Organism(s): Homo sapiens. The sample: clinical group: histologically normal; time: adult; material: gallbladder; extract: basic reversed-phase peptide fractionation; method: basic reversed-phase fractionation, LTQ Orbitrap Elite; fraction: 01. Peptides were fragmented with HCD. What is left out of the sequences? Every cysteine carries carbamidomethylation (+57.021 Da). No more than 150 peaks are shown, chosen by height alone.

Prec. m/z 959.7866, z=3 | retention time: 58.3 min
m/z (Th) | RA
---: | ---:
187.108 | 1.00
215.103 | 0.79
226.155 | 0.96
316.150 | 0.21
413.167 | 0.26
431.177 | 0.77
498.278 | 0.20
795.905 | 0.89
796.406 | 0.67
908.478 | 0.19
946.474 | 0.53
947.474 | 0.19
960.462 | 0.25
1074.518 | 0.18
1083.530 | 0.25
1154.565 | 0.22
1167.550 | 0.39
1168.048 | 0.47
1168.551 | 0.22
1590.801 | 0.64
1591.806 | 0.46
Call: DVTDIADDGCPKPPEIAHGYVEHSVR
Chance of being right: 0.90
Could also be: none
Elemental formula: C123H189N35O43S | Calculated mass: 2876.3399 Da | Intensity explained: 97% | Bonds covered: 11 of 25 | Organism: Homo sapiens | Measured neutral mass: 2876.338 Da | Residues whose order the peaks leave open: D1-V2, A6-D7, D8-C10, P11-K12, P13-I16, G19-E22, H23-R26
Identified fragments: 187.108 = a2, 226.155 = int. PK, 795.905 = y14^2, 215.103 = b2, 431.177 = b4, 796.406 = y14^2 13C, 1590.801 = y14, 946.474 = y8, 1168.048 = y21^2 13C, 1591.806 = y14 13C, 1167.550 = y21^2, 413.167 = b4-H2O, 1083.530 = y9, 1168.551 = y21^2 13C2, 1154.565 = y10, 316.150 = b3, 498.278 = y4, 908.478 = y16^2, 947.474 = y8 13C, 1074.518 = y19^2